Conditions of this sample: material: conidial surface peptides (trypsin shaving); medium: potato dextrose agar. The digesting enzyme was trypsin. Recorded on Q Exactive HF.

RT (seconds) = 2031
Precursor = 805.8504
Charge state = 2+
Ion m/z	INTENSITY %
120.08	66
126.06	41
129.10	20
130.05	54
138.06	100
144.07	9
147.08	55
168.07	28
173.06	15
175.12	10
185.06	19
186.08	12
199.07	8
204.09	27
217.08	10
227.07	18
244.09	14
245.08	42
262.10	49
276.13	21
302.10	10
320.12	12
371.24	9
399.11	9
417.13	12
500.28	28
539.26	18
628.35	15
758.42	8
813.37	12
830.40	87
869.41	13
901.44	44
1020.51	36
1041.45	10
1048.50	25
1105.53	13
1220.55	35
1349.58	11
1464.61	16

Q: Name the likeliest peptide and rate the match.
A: RTIEQSDAFGDEDQ, near certain, 99%

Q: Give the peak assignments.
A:
m/z 120.08: imm. F
m/z 130.05: y(1)-NH3
m/z 147.08: y(1)
m/z 173.06: internal GD
m/z 244.09: y(2)-H2O
m/z 245.08: y(2)-NH3
m/z 262.10: y(2)
m/z 276.13: internal AFG
m/z 302.10: internal GDE
m/z 320.12: internal FGD
m/z 371.24: b(3)
m/z 417.13: internal GDED
m/z 500.28: b(4)
m/z 813.37: b(7)-NH3
m/z 830.40: b(7)
m/z 901.44: b(8)
m/z 1020.51: a(9)
m/z 1048.50: b(9)
m/z 1105.53: b(10)
m/z 1220.55: b(11)

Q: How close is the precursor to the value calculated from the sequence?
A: By calculation the m/z is 805.8501, which means an error of +0.4 ppm.

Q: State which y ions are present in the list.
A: y1 and y2.

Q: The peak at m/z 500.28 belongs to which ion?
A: Ion b(4) is the peak at m/z 500.28: the first 4 residues (RTIE), charge 1+.